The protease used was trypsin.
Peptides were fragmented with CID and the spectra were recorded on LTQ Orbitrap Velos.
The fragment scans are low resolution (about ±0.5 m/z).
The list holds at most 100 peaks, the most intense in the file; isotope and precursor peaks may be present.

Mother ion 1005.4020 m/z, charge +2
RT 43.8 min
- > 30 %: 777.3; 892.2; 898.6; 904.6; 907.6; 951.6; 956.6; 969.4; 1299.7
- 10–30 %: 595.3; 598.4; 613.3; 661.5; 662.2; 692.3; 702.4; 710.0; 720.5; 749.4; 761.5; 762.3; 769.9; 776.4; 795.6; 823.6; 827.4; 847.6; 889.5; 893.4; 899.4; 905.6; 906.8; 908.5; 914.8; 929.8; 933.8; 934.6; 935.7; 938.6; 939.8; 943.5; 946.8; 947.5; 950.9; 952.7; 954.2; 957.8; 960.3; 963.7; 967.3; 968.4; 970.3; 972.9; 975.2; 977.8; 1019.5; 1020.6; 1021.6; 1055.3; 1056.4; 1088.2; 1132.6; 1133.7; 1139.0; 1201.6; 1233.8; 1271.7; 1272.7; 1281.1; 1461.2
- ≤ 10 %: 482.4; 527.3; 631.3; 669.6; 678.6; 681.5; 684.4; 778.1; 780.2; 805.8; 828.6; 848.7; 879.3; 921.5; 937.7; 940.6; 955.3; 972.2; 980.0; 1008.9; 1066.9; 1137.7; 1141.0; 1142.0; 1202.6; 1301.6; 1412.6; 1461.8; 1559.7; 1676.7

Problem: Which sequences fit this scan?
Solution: EEDGS(ph)LS(ph)LDGADSTGVVAK - 99%

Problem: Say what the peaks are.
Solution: b6-H3PO4 = 613.3; y7 = 661.5; y8 = 776.4; b7-H3PO4 = 780.2; y9 = 847.6; y9 13C = 848.7; y18-H3PO4^2 = 892.2; y10 = 904.6; y10 13C = 905.6; p-H3PO4^2 = 956.6; y11 = 1019.5; y12 = 1132.6; y12 13C = 1133.7; y13-H3PO4 = 1201.6; y13-H3PO4 13C = 1202.6; y13 = 1299.7; y14 = 1412.6

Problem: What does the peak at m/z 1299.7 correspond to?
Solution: It is y13 at m/z 1299.7: the last 13 residues (SLDGADSTGVVAK), charge 1+.

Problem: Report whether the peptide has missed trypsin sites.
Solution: No missed cleavages.